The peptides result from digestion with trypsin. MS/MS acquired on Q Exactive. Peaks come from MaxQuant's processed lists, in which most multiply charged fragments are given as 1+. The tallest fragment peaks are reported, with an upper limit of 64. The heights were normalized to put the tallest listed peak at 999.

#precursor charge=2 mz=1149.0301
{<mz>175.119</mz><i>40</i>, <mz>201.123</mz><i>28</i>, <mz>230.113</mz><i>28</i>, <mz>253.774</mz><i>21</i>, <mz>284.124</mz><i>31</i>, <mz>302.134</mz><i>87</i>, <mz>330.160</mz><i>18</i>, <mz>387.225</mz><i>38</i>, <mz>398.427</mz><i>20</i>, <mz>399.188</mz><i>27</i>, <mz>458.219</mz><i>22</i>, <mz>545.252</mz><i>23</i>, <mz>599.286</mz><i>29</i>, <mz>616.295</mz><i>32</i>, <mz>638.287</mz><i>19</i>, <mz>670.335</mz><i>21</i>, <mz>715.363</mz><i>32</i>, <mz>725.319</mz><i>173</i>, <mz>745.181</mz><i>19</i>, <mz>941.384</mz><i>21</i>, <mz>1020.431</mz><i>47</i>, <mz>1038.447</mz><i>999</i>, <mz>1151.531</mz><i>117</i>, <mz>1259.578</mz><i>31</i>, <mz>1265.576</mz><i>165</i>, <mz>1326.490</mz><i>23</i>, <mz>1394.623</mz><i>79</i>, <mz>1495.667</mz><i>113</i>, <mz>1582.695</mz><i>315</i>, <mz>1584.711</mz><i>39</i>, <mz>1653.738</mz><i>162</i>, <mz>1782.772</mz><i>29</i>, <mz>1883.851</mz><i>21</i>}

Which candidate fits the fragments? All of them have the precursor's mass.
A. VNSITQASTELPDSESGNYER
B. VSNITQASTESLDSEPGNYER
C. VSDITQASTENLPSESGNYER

C.

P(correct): 99%
Assigned peaks: [(175.119, "y1"), (230.113, "TQ internal"), (284.124, "b3-18"), (302.134, "b3"), (638.287, "y5"), (715.363, "b7"), (725.319, "y6"), (941.384, "y8"), (1020.431, "y9-18"), (1038.447, "y9"), (1151.531, "y10"), (1265.576, "y11"), (1394.623, "y12"), (1495.667, "y13"), (1582.695, "y14"), (1653.738, "y15")]